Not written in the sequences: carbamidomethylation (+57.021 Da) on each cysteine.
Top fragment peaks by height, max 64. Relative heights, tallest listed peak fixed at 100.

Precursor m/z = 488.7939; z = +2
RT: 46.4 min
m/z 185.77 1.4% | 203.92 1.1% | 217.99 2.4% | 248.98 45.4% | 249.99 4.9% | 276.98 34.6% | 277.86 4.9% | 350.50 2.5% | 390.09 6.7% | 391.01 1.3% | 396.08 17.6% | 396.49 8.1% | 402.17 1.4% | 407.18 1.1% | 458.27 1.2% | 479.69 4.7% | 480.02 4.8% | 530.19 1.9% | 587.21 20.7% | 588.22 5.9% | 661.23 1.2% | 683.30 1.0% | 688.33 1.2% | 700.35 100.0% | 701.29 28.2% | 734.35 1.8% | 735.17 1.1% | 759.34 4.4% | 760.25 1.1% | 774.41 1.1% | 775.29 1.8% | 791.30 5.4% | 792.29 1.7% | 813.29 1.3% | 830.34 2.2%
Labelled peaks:
y2 +AK: 217.99
y6: 587.21
y7 +L: 700.35
y7^2: 350.50
b2 +YI: 276.98
b3 +L: 390.09
b6 +GQI: 688.33
b7 +A: 759.34
b8 +A: 830.34
a2: 248.98
p-H2O^2: 479.69
b3 isotope: 391.01
y6 isotope: 588.22
y7 isotope: 701.29
b7 isotope: 760.25
Rank 1: YILGQIAAK
Confidence: almost certain
PTMs: none
Molecular formula: C46H77N11O12
Monoisotopic mass: 975.5753 Da
Intensity explained: 80%
Cleavages seen: 5 of 8
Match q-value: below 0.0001
Observed mass: 975.573 Da

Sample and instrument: Taxon: Rhizobium cf. leguminosarum. Conditions of this sample: material: whole cell lysate; treatment: sulfoquinovose. The proteins underwent trypsin digestion. MS/MS on LTQ Orbitrap Elite, fragmentation by CID. MS2 resolution: low (0.5 m/z tolerance).